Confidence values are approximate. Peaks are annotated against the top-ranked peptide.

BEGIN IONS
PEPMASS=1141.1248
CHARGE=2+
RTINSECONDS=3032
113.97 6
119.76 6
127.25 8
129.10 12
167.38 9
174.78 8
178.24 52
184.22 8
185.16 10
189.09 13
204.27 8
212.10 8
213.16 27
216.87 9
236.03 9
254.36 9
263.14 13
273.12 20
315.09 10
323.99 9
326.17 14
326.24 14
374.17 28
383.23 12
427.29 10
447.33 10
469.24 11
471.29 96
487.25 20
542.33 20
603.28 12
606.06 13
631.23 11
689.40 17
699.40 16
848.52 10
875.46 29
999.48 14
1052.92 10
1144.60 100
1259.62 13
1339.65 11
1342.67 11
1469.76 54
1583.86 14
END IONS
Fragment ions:
| m/z | ion |
|---|---|
| 1144.60 | y12 |
| 471.29 | y5 |
| 1469.76 | y15 |
| 875.46 | y9 |
| 374.17 | internal-TSGQ |
| 213.16 | b2 |
| 542.33 | y6 |
| 273.12 | internal-SGQ |
| 689.40 | y7 |
| 699.40 | b7 |
| 326.24 | b3 |
| 326.17 | internal-PID |
| 1259.62 | y13 |
| 189.09 | internal-TS |
| 603.28 | internal-PATGEF |
| 129.10 | y1-H2O |
| 427.29 | b4 |
| 185.16 | a2 |
| 212.10 | internal-PGG |
Peptide matches:
* LVITSGQLPIDPATGEFAPGGIK	99%
Formula: C104H169N25O32
Theoretical neutral mass: 2280.2365 Da
Matched intensity: 62%
Bonds covered: 11 of 22
Precursor neutral mass: 2280.235 Da
Order not fixed by the main ion series: L1-V2, S5-Q7, P9-I10, P12-T14, G15-E16, P19-K23

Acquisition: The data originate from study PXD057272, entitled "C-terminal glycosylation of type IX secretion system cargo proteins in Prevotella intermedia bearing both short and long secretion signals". Taxonomy: Prevotella intermedia ATCC 25611 = DSM 20706. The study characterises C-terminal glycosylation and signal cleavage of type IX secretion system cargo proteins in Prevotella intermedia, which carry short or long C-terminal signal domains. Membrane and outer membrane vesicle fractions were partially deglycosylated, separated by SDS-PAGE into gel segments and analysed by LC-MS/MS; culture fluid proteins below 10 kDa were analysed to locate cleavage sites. The digest was prepared with trypsin. Recorded on Orbitrap Fusion Lumos.